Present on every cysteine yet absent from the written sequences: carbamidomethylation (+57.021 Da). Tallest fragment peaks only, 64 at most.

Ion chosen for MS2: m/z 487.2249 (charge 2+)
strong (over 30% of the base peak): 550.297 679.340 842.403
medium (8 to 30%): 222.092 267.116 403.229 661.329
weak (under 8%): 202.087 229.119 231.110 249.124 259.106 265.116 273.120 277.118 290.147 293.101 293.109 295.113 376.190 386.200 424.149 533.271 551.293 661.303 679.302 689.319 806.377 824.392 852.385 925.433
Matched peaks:
290.147	y2
403.229	y3
550.297	y4
679.340	y5
842.403	y6
295.113	b2
424.149	b3
273.120	y2-NH3
386.200	y3-NH3
533.271	y4-NH3
661.329	y5-H2O
824.392	y6-H2O
267.116	a2
229.119	internal LD
249.124	internal EF-CO
259.106	internal EF-H2O
277.118	internal EF
Possible peptides:
* MYEFLDR (very strong)
Elemental formula: C44H64N10O13S; Error: -2.3 ppm; Intensity explained: 86%; Bond coverage: 5 of 6; From protein: Large ribosomal subunit protein uL5 (rplE, B8H4E6); Protein positions: 102-108; Measured neutral mass: 972.435 Da; Residues whose order the peaks leave open: D6-R7

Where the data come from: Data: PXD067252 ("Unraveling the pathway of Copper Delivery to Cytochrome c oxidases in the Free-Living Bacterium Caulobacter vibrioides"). The sample material stems from Caulobacter vibrioides NA1000. The sample: strain: NA1000; material: whole cells. Cleavage enzyme: trypsin. Measurements were performed with timsTOF Pro as the instrument.